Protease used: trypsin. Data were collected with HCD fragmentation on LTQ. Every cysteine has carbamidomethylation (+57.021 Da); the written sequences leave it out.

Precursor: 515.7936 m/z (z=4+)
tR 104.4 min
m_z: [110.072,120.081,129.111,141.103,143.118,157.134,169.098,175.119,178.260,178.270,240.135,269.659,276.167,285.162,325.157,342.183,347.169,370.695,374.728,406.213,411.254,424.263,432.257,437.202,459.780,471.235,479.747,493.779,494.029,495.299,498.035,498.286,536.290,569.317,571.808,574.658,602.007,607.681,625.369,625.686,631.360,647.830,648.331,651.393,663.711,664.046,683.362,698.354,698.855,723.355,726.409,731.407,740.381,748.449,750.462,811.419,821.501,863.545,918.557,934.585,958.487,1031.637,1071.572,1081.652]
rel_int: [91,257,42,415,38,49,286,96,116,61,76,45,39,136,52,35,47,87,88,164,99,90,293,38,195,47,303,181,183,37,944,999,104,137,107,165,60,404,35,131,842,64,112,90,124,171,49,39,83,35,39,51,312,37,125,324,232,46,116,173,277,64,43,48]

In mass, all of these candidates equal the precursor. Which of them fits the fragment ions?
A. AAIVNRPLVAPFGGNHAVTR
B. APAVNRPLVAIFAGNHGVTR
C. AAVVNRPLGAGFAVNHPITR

It is B, APAVNRPLVAIFAGNHGVTR. Counting the matched b and y ions gives 10 for A, 26 for B and 5 for C.

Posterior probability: 0.99
Assignments: imm H 110.072, imm F 120.081, a2 141.103, b2 169.098, y1 175.119, b3 240.135, y2 276.167, y5^2+ 285.162, y6^2+ 342.183, y7^2+ 370.695, y8^2+ 406.213, y4 432.257, b9^2+ 459.780, y9-17^2+ 471.235, y9^2+ 479.747, b10^2+ 495.299, y19^4+ 498.035, y19^4+ M+1 498.286, y10^2+ 536.290, y5 569.317, y11^2+ 571.808, y16^3+ 574.658, y17^3+ 607.681, y18^3+ 631.360, y19^3+ 663.711, y19^3+ M+1 664.046, y6 683.362, y7-17 723.355, y14^2+ 726.409, y7 740.381, y8 811.419, b9 918.557, y9 958.487, y10 1071.572